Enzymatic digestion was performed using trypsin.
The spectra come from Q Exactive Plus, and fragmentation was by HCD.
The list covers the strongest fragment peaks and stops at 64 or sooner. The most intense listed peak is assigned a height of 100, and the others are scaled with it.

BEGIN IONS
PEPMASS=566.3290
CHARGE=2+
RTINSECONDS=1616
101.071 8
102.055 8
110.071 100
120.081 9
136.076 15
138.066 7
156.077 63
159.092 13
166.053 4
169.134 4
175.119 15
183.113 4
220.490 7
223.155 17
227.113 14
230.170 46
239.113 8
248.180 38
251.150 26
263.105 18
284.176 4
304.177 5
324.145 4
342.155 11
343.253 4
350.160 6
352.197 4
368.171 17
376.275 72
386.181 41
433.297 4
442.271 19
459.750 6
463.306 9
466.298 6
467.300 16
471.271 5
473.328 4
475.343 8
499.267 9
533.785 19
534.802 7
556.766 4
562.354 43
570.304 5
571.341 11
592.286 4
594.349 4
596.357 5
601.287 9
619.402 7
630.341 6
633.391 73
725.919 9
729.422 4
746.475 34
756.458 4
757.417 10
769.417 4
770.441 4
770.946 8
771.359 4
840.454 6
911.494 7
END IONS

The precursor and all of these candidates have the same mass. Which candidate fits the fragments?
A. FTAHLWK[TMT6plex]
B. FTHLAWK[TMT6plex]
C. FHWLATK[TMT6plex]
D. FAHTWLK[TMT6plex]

It is B, FTHLAWK[TMT6plex].

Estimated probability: 0.98
Peak annotations:
- 376.275: y(1)
- 562.354: y(2)
- 633.391: y(3)
- 746.475: y(4)
- 442.271: y(5)^2
- 386.181: b(3)
- 499.267: b(4)
- 570.304: b(5)
- 368.171: b(3)-H2O
- 471.271: a(4)
- 223.155: int. HL-CO
- 239.113: int. TH
- 251.150: int. HL
- 352.197: int. THL
- 110.071: H immonium
- 120.081: F immonium
- 159.092: W immonium
- 230.170: intact tag